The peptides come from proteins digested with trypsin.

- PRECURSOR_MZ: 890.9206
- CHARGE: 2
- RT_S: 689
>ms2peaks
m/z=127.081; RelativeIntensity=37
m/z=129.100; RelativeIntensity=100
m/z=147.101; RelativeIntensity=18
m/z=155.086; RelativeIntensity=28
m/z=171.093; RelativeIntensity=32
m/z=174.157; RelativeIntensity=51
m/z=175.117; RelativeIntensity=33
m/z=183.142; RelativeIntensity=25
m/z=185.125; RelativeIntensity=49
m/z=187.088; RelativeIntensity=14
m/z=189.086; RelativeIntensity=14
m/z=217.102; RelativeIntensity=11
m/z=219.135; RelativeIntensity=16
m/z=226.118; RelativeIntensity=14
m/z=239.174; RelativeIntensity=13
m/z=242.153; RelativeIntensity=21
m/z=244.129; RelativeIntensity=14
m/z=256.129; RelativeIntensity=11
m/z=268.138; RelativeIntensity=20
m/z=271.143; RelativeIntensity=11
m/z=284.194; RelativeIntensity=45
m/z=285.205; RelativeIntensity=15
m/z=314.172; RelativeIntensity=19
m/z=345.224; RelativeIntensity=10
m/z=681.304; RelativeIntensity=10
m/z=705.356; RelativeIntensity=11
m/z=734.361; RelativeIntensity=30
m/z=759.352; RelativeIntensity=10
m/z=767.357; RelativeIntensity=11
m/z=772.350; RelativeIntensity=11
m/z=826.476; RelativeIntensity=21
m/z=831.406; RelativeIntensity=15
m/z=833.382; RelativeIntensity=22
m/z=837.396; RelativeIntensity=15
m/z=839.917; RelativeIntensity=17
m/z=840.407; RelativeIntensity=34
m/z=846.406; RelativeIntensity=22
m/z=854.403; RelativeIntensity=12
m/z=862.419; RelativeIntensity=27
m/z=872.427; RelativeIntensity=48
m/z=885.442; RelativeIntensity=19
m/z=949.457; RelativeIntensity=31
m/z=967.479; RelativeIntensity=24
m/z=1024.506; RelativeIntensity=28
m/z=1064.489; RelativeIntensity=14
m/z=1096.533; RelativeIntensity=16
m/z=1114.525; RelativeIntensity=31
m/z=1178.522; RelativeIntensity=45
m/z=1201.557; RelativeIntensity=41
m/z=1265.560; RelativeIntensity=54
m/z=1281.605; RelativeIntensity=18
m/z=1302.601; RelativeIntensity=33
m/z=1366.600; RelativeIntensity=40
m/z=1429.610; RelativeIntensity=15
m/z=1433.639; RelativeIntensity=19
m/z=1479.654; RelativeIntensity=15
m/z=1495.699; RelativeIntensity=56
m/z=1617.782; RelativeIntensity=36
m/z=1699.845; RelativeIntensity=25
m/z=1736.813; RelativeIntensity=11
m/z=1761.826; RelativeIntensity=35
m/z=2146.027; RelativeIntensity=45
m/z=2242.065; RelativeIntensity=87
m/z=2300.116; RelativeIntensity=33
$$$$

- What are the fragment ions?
  175.117: y1
284.194: b3
345.224: y3
734.361: y7
862.419: y8
949.457: y9
1064.489: y10
1114.525: y12-CH4SO
1178.522: y12
1201.557: y13-CH4SO
1265.560: y13
1302.601: y14-CH4SO
1366.600: y14
1433.639: y15-CH4SO
1479.654: y15-H2O

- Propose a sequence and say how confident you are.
  IAVMTSGGDSQGM[+15.9949]NAAVR
Estimated confidence: 0.99

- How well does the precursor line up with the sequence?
  Expected m/z 890.9195; deviation +1.3 ppm.

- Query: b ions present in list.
  b3.

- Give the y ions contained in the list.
  y1, y3, y7, y8, y9, y10, y12, y13 and y14.

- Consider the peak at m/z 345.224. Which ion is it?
  m/z 345.224, ion y3, the last 3 residues (AVR), charge 1+.